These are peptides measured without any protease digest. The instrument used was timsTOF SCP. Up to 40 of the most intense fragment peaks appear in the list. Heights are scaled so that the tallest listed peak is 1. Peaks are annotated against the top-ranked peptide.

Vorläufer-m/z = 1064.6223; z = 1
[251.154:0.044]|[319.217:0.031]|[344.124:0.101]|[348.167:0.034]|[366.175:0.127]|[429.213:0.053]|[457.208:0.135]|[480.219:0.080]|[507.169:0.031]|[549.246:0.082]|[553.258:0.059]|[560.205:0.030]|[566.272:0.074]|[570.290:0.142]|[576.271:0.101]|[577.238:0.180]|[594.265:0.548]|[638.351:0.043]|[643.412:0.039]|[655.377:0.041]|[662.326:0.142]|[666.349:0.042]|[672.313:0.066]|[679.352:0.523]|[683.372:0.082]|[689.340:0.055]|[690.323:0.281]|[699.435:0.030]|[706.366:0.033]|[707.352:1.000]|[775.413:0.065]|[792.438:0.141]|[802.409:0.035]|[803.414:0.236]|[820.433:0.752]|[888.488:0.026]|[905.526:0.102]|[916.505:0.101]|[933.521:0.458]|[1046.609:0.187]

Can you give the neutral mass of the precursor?
Applying (m/z − 1.00728) × 1 yields 1063.615 Da.

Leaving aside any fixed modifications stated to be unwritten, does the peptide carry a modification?
Modifications to report: none.

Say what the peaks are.
699.44 y6, 251.15 b2, 366.18 b3, 480.22 b4, 594.27 b5, 707.35 b6, 820.43 b7, 933.52 b8, 576.27 b5-18, 577.24 b5-17, 689.34 b6-18, 690.32 b6-17, 802.41 b7-18, 803.41 b7-17, 916.51 b8-17, 566.27 a5, 679.35 a6, 792.44 a7, 905.53 a8, 1046.61 precursor-18, 344.12 internal DNN, 457.21 internal IDNN

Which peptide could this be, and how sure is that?
HIDNNILLI
Reliability: confident, 99%

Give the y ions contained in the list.
y6.

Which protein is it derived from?
Transmembrane protein 131 (TMEM131, Q92545), residues 513 to 521.